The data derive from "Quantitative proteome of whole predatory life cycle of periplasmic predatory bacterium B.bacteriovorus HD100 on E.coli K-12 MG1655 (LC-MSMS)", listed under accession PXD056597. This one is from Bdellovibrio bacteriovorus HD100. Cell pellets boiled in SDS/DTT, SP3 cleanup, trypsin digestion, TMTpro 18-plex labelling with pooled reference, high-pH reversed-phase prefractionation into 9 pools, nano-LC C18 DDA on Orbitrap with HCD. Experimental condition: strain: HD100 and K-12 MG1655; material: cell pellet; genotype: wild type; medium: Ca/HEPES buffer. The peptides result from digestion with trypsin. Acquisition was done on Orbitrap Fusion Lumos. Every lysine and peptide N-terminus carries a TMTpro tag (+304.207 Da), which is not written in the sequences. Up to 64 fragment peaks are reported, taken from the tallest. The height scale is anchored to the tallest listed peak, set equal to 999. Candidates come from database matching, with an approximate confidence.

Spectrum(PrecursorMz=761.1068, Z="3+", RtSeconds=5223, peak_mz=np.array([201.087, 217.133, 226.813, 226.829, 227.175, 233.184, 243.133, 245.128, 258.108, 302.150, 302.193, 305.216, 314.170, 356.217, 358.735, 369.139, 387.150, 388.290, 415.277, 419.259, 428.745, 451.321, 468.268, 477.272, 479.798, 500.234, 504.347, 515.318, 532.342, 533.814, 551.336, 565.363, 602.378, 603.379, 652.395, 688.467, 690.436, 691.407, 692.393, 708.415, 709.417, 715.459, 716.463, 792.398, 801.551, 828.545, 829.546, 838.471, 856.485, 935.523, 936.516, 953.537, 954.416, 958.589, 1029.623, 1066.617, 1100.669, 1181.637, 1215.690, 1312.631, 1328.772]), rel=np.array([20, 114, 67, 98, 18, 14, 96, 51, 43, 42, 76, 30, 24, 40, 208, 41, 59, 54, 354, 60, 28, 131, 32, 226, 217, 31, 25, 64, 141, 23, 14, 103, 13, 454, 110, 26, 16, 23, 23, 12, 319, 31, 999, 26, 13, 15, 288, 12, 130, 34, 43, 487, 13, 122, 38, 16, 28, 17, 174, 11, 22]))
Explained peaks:
201.09: internal EA
217.13: internal PF-CO
227.18: internal LI
243.13: internal IE
245.13: internal PF
258.11: internal AAD
302.15: internal PFG
305.22: tag ion
314.17: internal IEA
356.22: internal LIE
387.15: internal EAAD
419.26: b1
428.75: y5++
451.32: y1
468.27: y6-H2O++
477.27: y6++
504.35: a2
515.32: b2-NH3
532.34: b2
533.81: y7++
565.36: y2
603.38: b3
652.40: y3
688.47: a4
691.41: y4-H2O
692.39: y4-NH3
709.42: y4
716.46: b4
801.55: a5
829.55: b5
838.47: y5-H2O
856.49: y5
935.52: y6-H2O
936.52: y6-NH3
953.54: y6
958.59: b6
1029.62: b7
1066.62: y7
1100.67: b8
1215.69: b9
1328.77: b10
Match: NIALIEAADLPFGSNK - very high
Modifications: only the fixed ones
Formula: C91[13C]14H171N21[15N]4O30
Calculated monoisotopic mass: 2280.2975 Da
Error: +0.5 ppm
Share of listed intensity explained: 78%
Protein: FAD dependent oxidoreductase domain-containing protein (Bd3778, Q6MGY8)
Position in protein: 29-44
Order taken from the database: none